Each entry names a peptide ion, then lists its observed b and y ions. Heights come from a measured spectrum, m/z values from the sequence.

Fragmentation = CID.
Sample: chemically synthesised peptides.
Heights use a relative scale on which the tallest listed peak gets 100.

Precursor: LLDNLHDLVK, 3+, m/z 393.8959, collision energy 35
227.1754; 10 <b2>
359.2653; 1 <y3>
477.2562; 100 <y8 2+>
533.7982; 65 <y9 2+>
611.3511; 2 <y5>

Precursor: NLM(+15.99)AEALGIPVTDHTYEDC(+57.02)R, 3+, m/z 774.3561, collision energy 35
228.1343; 3 <b2>
335.1496; 17 <y2>
371.6449; 2 <y5 2+>
375.1697; 9 <b3>
446.2068; 7 <b4>
450.1765; 1 <y3>
490.6982; 3 <y7 2+>
548.2116; 2 <y8 2+>
575.2494; 10 <b5>
579.2191; 3 <y4>
598.7355; 8 <y9 2+>
646.2865; 16 <b6>
696.7961; 95 <y11 2+>
739.8690; 14 <b14 2+>
742.2825; 41 <y5>
753.3381; 38 <y12 2+>
759.3705; 43 <b7>
781.8488; 27 <y13 2+>
816.3920; 7 <b8>
838.3909; 54 <y14 2+>
843.3301; 9 <y6>
871.9246; 4 <b16 2+>
873.9094; 66 <y15 2+>
929.4761; 21 <b9>
936.4459; 3 <b17 2+>
938.4307; 42 <y16 2+>
973.9493; 90 <y17 2+>
980.3890; 5 <y7>
993.9593; 7 <b18 2+>
1026.5288; 4 <b10>
1047.4669; 100 <y18 2+>
1073.9746; 3 <b19 2+>
1095.4160; 5 <y8>
1104.0090; 4 <y19 2+>
1196.4636; 5 <y9>
1392.5848; 5 <y11>

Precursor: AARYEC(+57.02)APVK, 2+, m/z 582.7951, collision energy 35
246.1812; 3 <y2>
299.1826; 6 <b3>
343.2340; 34 <y3>
352.1758; 1 <y6 2+>
376.1632; 4 <b6 2+>
411.6818; 12 <b7 2+>
414.2711; 14 <y4>
460.2082; 31 <b8 2+>
462.2459; 3 <b4>
509.7424; 4 <b9 2+>
511.7580; 4 <y8 2+>
547.2766; 3 <y9 2+>
574.3018; 54 <y5>
591.2885; 22 <b5>
703.3444; 9 <y6>
751.3192; 13 <b6>
822.3563; 100 <b7>
866.4077; 15 <y7>
919.4091; 3 <b8>
1018.4775; 71 <b9>

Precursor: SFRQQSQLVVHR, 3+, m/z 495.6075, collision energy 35
156.5926; 2 <y2 2+>
175.1190; 10 <y1>
206.1268; 3 <y3 2+>
235.1077; 4 <b2>
255.6610; 10 <y4 2+>
260.1373; 2 <b4 2+>
312.1779; 33 <y2>
324.1666; 5 <b5 2+>
367.6826; 22 <b6 2+>
376.2323; 17 <y6 2+>
391.2088; 11 <b3>
411.2463; 97 <y3>
419.7483; 8 <y7 2+>
431.7119; 18 <b7 2+>
488.2540; 7 <b8 2+>
510.3147; 100 <y4>
519.2674; 7 <b4>
537.7881; 22 <b9 2+>
547.8069; 1 <y9 2+>
587.3224; 4 <b10 2+>
623.3987; 74 <y5>
625.8574; 20 <y10 2+>
647.3260; 21 <b5>
655.8518; 16 <b11 2+>
699.3917; 3 <y11 2+>
734.3580; 13 <b6>
751.4573; 13 <y6>
838.4894; 4 <y7>
862.4166; 20 <b7>
975.5007; 11 <b8>
1074.5691; 2 <b9>
1173.6375; 1 <b10>

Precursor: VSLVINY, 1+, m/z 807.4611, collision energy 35
296.1241; 6 <y2>
300.1918; 20 <b3>
399.2602; 40 <b4>
409.2082; 27 <y3>
508.2766; 10 <y4>
512.3442; 75 <b5>
621.3607; 10 <y5>
626.3872; 100 <b6>
708.3926; 7 <y6>

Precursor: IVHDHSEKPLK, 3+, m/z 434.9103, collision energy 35
213.1598; 20 <b2>
301.6559; 5 <b5 2+>
345.1719; 1 <b6 2+>
350.2187; 6 <b3>
351.2133; 8 <y6 2+>
357.2496; 2 <y3>
409.6932; 2 <b7 2+>
419.7427; 18 <y7 2+>
465.2456; 8 <b4>
477.2562; 16 <y8 2+>
485.3446; 2 <y4>
522.2671; 1 <b9 2+>
545.7856; 100 <y9 2+>
578.8091; 17 <b10 2+>
595.3198; 20 <y10 2+>
602.3045; 4 <b5>
614.3872; 1 <y5>
701.4192; 4 <y6>
838.4781; 5 <y7>

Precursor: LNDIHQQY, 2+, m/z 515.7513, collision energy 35
182.0812; 36 <y1>
228.1343; 33 <b2>
310.1397; 9 <y2>
343.1612; 27 <b3>
344.6743; 3 <y5 2+>
361.1850; 6 <b6 2+>
425.2143; 100 <b7 2+>
438.1983; 9 <y3>
456.2453; 12 <b4>
459.2092; 9 <y7 2+>
575.2573; 39 <y4>
593.3042; 21 <b5>
688.3413; 24 <y5>
721.3628; 55 <b6>
803.3682; 91 <y6>
849.4213; 82 <b7>
917.4112; 18 <y7>

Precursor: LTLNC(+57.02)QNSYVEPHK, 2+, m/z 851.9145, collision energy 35
284.1717; 11 <y2>
328.2231; 1 <b3>
381.2245; 100 <y3>
442.2660; 7 <b4>
510.2671; 52 <y4>
602.2966; 7 <b5>
609.3355; 33 <y5>
631.2852; 14 <y10 2+>
688.3066; 51 <y11 2+>
730.3552; 7 <b6>
744.8486; 91 <y12 2+>
772.3988; 30 <y6>
778.8618; 15 <b13 2+>
795.3725; 22 <y13 2+>
844.3982; 70 <b7>
859.4308; 20 <y7>
931.4302; 6 <b8>
973.4738; 47 <y8>
1094.4935; 7 <b9>
1101.5323; 30 <y9>
1193.5619; 23 <b10>
1261.5630; 35 <y10>
1322.6045; 46 <b11>
1375.6060; 16 <y11>
1419.6573; 1 <b12>
1488.6899; 4 <y12>
1556.7162; 7 <b13>

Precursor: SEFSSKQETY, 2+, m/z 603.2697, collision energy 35
182.0812; 21 <y1>
217.0819; 34 <b2>
283.1288; 36 <y2>
364.1503; 21 <b3>
412.1714; 4 <y3>
421.6982; 2 <y7 2+>
451.1823; 14 <b4>
462.2089; 4 <b8 2+>
495.2324; 80 <y8 2+>
512.7327; 100 <b9 2+>
538.2144; 7 <b5>
540.2300; 10 <y4>
559.7537; 2 <y9 2+>
666.3093; 9 <b6>
668.3250; 21 <y5>
755.3570; 34 <y6>
794.3679; 15 <b7>
842.3890; 58 <y7>
923.4105; 55 <b8>
989.4575; 67 <y8>
1024.4581; 79 <b9>

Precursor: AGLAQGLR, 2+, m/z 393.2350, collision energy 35
129.0659; 4 <b2>
175.1190; 17 <y1>
237.1452; 2 <y4 2+>
242.1499; 39 <b3>
272.6637; 2 <y5 2+>
288.2030; 8 <y2>
313.1870; 43 <b4>
329.2057; 73 <y6 2+>
345.2245; 69 <y3>
357.7165; 16 <y7 2+>
441.2456; 25 <b5>
473.2831; 91 <y4>
498.2671; 3 <b6>
544.3202; 100 <y5>
611.3511; 9 <b7>
657.4042; 9 <y6>
714.4257; 5 <y7>

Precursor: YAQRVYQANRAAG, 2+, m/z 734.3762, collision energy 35
235.1077; 3 <b2>
363.1663; 4 <b3>
374.2146; 5 <y4>
391.2032; 1 <b6 2+>
455.2325; 3 <b7 2+>
488.2576; 9 <y5>
490.7511; 3 <b8 2+>
519.2674; 28 <b4>
547.7725; 2 <b9 2+>
553.2967; 10 <y10 2+>
559.2947; 28 <y6>
617.3260; 39 <y11 2+>
618.3358; 25 <b5>
625.8231; 100 <b10 2+>
652.8445; 20 <y12 2+>
661.3416; 12 <b11 2+>
687.3533; 27 <y7>
696.8602; 25 <b12 2+>
781.3992; 27 <b6>
850.4166; 68 <y8>
909.4577; 39 <b7>
949.4850; 59 <y9>
980.4948; 24 <b8>
1094.5377; 14 <b9>
1233.6447; 6 <y11>
1304.6818; 4 <y12>

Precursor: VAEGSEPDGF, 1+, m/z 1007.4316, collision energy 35
357.1768; 2 <b4>
435.1874; 100 <y4>
444.2089; 2 <b5>
564.2300; 13 <y5>
573.2515; 77 <b6>
651.2620; 4 <y6>
670.3043; 3 <b7>
708.2835; 27 <y7>
785.3312; 31 <b8>
837.3261; 66 <y8>
842.3527; 38 <b9>
908.3632; 3 <y9>